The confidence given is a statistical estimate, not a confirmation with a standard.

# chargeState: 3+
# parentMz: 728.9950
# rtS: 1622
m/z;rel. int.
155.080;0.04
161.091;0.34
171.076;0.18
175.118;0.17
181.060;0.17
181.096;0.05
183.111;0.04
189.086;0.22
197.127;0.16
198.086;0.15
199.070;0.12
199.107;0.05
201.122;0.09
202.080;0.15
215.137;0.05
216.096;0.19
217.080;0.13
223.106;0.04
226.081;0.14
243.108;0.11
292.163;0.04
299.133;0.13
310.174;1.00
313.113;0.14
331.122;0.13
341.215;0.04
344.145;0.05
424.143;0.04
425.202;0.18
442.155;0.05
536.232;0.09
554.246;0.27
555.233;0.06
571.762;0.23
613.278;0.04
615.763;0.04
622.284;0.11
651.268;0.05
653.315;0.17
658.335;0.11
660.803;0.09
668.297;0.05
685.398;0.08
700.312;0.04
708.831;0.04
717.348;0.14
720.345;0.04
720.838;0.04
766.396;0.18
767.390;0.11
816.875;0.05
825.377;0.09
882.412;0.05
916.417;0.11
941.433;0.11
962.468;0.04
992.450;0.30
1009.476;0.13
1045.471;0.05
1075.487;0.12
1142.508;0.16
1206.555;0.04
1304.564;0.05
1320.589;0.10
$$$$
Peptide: TSQNSE[Carbamidomethyl]LNNMQDLVEDYK [0.25]; else TSQNSELNNM[Carbamidomethyl]QDLVEDYK [0.05]
Explained peaks (first sequence): a2 at 161.091 | b2-H2O at 171.076 | b2 at 189.086 | int SQ-H2O at 198.086 | int NS at 202.080 | int SQ at 216.096 | int QN at 243.108 | y2-H2O at 292.163 | b3-H2O at 299.133 | y2 at 310.174 | int VED at 344.145 | y3 at 425.202 | y4-H2O at 536.232 | y4 at 554.246 | y5 at 653.315 | y6 at 766.396 | y13-H2O++ at 825.377 | y8-NH3 at 992.450 | y8 at 1009.476 | b9 at 1045.471 | b11 at 1304.564

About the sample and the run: Sample source (organism): Phaeodactylum tricornutum. Sample details: material: cells. Cleavage enzyme: trypsin. The mass spectrometer was Q Exactive Plus.